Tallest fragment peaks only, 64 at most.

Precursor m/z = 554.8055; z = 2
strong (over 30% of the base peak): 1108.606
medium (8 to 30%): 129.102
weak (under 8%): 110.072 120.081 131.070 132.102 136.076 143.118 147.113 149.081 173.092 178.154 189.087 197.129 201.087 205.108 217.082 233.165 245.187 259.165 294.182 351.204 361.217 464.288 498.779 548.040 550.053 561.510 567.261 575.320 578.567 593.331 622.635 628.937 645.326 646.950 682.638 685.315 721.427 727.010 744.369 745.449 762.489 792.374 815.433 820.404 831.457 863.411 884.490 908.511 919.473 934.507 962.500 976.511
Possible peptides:
#1 [-17.0265]-QLYKELGFK (99%)
Modified residues: cyclisation to pyroglutamate on the N-terminus | Chemical formula: C54H81N11O14 | Calculated monoisotopic mass: 1107.5964 Da | Mass error: +0.0 ppm | Matched intensity: 70% | Bonds covered: 7 of 8 | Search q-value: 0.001 | Source protein: Prostamide/prostaglandin F synthase (PRXL2B, Q8TBF2) | Protein's organism: Homo sapiens
Annotated peaks:
1108.61,precursor
129.10,y1-18
884.49,y7
136.08,imm(Y)
721.43,y6
120.08,imm(F)
593.33,y5
147.11,y1
351.20,y3
645.33,b5
464.29,y4
815.43,b7
575.32,y5-18
294.18,y2
361.22,y6^2
197.13,a2
934.51,a8
962.50,b8

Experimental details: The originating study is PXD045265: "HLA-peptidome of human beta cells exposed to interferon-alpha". Sample species: Homo sapiens. Digestion: none; peptides measured without protease treatment. The mass spectrometer used for acquisition was Q Exactive HF.